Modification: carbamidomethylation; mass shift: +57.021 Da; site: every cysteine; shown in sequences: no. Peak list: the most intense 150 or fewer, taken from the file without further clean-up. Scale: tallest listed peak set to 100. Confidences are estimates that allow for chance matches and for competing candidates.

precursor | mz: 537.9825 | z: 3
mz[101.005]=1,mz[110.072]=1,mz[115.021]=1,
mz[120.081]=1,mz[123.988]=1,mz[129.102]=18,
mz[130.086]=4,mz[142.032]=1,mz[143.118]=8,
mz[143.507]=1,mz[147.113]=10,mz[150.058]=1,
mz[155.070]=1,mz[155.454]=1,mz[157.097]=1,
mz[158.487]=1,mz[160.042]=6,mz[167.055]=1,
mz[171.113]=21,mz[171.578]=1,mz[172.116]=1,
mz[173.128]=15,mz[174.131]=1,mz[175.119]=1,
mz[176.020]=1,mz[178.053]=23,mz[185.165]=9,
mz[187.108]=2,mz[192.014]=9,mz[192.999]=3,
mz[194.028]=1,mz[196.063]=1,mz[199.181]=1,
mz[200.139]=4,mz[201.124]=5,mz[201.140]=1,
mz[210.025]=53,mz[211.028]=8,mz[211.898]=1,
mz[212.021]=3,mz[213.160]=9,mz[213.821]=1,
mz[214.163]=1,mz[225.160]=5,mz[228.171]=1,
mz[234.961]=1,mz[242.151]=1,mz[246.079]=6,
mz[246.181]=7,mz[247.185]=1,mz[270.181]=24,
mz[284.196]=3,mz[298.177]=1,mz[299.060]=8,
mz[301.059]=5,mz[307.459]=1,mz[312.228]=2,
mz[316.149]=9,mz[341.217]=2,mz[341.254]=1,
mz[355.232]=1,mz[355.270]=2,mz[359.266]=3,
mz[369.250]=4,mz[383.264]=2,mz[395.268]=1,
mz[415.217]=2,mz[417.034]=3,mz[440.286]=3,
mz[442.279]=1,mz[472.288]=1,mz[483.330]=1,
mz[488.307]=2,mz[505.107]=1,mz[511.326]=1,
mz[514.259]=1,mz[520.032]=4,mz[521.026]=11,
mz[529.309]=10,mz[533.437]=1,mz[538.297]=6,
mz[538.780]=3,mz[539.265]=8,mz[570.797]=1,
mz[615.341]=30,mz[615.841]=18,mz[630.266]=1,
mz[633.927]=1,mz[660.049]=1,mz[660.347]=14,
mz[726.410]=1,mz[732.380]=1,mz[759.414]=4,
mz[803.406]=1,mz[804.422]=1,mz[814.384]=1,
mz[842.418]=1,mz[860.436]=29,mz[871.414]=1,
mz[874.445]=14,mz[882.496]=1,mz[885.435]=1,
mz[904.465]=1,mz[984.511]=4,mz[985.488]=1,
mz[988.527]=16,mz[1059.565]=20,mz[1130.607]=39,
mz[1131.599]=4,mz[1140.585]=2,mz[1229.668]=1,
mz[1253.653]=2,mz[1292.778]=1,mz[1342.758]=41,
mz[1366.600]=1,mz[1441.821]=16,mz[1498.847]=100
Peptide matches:
1. IGVLVAAKGADEELVK - very high, 99%
Molecular formula: C72H126N18O23
Theoretical neutral mass: 1610.9243 Da
Error: +0.8 ppm
Matched intensity: 61%
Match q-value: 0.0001
Residues whose order the peaks leave open: D11-E12
Labelled peaks: 129.102 y1-H2O, 130.086 y1-NH3, 143.118 a2, 147.113 y1, 157.097 internal GV, 171.113 b2, 172.116 b2 isotope, 185.165 internal VL-CO, 200.139 internal AK, 201.140 internal AK isotope, 213.160 internal VL, 214.163 internal VL isotope, 228.171 y2-H2O, 242.151 internal VAA, 246.181 y2, 247.185 y2 isotope, 270.181 b3, 284.196 internal LVA, 312.228 internal VLV, 341.254 y3-H2O, 355.232 internal LVAA, 355.270 a4, 359.266 y3, 369.250 internal GVLV, 383.264 b4, 488.307 y4, 615.341 y12(2+), 615.841 y12(2+) isotope, 732.380 y6, 803.406 y7, 842.418 y8-H2O, 860.436 y8, 988.527 y9, 1059.565 y10, 1130.607 y11, 1229.668 y12, 1342.758 y13, 1441.821 y14, 1498.847 y15

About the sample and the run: Organism(s): Escherichia coli. Sample details: strain: chi1488 (minicell-producing); material: minicells (cell poles); extract: anti-GFP pull-down of MS2-GFP-bound RNA, on-bead tryptic digest. Protease for the digest: trypsin. The mass spectrometer used for acquisition was Q Exactive Plus. These are deconvoluted peaks, so an ion of higher charge, the precursor included, can appear at its 1+ m/z.